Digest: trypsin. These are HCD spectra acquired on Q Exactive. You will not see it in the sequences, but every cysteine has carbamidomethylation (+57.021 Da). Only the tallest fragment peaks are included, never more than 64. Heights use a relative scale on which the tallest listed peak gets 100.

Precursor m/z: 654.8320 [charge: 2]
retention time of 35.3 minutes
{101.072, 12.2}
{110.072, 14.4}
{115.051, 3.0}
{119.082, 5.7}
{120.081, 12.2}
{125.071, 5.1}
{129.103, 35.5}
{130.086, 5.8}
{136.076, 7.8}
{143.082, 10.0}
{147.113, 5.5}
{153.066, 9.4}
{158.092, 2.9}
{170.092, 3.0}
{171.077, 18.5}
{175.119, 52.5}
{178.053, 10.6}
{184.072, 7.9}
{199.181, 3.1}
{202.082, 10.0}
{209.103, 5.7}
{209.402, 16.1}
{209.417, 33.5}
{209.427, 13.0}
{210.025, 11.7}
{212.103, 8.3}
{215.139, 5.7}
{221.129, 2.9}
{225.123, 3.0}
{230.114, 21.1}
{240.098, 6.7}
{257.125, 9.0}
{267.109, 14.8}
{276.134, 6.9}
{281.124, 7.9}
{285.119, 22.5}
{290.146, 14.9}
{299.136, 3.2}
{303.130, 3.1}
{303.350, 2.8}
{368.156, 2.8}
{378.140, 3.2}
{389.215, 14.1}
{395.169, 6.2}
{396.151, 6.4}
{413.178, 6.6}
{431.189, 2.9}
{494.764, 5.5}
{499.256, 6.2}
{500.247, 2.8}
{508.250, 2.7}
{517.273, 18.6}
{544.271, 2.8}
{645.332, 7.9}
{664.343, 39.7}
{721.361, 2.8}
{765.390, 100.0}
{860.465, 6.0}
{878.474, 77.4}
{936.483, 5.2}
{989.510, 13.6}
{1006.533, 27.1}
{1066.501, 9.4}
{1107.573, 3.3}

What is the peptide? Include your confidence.
GGSTQLTFQVDR
Estimated confidence: firm, 99%
Close rivals: nothing close

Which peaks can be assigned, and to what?
101.072 -> Q immonium | 115.051 -> b2 | 120.081 -> F immonium | 158.092 -> y1-NH3 | 175.119 -> y1 | 184.072 -> b3-H2O | 202.082 -> b3 | 212.103 -> int(TQ-H2O) | 215.139 -> int(LT) | 230.114 -> int(TQ) | 276.134 -> int(FQ) | 285.119 -> b4-H2O | 290.146 -> y2 | 303.130 -> b4 | 389.215 -> y3 | 413.178 -> b5-H2O | 431.189 -> b5 | 494.764 -> y8-H2O^2 | 500.247 -> y4-NH3 | 517.273 -> y4 | 544.271 -> b6 | 664.343 -> y5 | 765.390 -> y6 | 860.465 -> y7-H2O | 878.474 -> y7 | 989.510 -> y8-NH3 | 1006.533 -> y8 | 1107.573 -> y9